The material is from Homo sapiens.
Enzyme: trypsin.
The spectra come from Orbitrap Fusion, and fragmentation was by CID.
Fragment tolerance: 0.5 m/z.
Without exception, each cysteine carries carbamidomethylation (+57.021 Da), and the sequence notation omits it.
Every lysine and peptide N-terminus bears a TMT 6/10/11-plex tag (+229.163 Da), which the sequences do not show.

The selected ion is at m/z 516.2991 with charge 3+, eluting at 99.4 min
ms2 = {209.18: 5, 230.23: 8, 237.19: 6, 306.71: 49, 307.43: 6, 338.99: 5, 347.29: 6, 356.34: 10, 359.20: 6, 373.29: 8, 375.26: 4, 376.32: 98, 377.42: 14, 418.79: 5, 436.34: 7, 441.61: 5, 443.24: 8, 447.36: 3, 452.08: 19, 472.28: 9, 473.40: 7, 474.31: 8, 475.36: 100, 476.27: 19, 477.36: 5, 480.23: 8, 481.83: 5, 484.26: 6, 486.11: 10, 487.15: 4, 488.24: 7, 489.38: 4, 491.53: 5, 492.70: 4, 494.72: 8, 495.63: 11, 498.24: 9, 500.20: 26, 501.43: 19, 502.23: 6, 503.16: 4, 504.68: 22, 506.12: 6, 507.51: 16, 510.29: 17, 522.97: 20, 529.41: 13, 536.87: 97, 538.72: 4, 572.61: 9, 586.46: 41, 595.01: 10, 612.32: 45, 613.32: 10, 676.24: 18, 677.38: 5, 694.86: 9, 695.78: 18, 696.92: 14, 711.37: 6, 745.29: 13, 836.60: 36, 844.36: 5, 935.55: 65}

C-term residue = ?
Lysine (K)

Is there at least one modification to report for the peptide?
No modification to report.

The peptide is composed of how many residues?
Residues: 9.

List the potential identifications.
ELGFCVHVK
Estimated probability: 99%
Could also be: nothing close

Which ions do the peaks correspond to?
y3++ 306.71 | y4++ 356.34 | y1 376.32 | y1 isotope 377.42 | b5++ 418.79 | y5++ 436.34 | b2 472.28 | y2 475.36 | y2 isotope 476.27 | b3 529.41 | b7++ 536.87 | b8++ 586.46 | y8++ 595.01 | y3 612.32 | y3 isotope 613.32 | b4 676.24 | b4 isotope 677.38 | y4 711.37 | b5 836.60 | b6 935.55

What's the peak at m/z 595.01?
m/z 595.01 is assigned as y8++, that is, the last 8 residues (LGFCVHVK), charge 2+.

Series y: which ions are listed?
y1, y2, y3, y4, y5 and y8.